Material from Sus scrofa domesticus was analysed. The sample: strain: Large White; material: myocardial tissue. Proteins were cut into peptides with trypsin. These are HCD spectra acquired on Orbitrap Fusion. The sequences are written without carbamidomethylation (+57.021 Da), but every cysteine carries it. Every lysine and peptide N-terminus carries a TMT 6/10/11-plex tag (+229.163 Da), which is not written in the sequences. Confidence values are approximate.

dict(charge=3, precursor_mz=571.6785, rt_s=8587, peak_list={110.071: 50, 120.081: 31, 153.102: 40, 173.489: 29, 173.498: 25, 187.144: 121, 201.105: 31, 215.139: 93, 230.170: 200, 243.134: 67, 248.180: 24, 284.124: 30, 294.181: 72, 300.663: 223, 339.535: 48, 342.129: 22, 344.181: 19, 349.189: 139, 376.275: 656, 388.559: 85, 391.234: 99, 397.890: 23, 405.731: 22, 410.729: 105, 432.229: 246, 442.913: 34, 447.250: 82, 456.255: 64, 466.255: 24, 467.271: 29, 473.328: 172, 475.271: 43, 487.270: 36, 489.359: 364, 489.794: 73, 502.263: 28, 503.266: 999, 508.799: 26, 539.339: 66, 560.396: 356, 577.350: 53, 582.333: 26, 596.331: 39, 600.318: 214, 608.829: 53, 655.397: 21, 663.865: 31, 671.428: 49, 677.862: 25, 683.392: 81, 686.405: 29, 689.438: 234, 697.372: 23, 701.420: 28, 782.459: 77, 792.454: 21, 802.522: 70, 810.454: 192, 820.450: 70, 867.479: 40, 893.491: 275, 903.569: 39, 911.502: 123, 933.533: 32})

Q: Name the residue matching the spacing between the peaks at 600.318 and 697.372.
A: The difference is 97.054, which corresponds to proline (P), residue mass 97.053.

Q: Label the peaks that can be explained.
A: 187.144 int(LT-CO) | 215.139 int(LT) | 230.170 cleaved tag | 243.134 int(LE) | 284.124 int(DAP) | 344.181 int(TLE) | 376.275 y1+ | 432.229 b2+ | 475.271 a3+ | 489.359 y2+ | 503.266 b3+ | 560.396 y3+ | 600.318 b4+ | 671.428 y4-H2O+ | 689.438 y4+ | 697.372 b5+ | 782.459 a6+ | 802.522 y5+ | 810.454 b6+ | 893.491 b7-H2O+ | 903.569 y6+ | 911.502 b7+

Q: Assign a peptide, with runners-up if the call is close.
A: SDAPPLTLEAIK (0.99)

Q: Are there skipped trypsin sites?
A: Zero missed sites.

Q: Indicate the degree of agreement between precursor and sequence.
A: +0.6 ppm, based on a calculated m/z of 571.6781.

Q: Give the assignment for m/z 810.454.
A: The ion b6+ accounts for m/z 810.454: the first 6 residues (SDAPPL), charge 1+.

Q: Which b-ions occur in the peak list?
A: b2, b3, b4, b5, b6 and b7.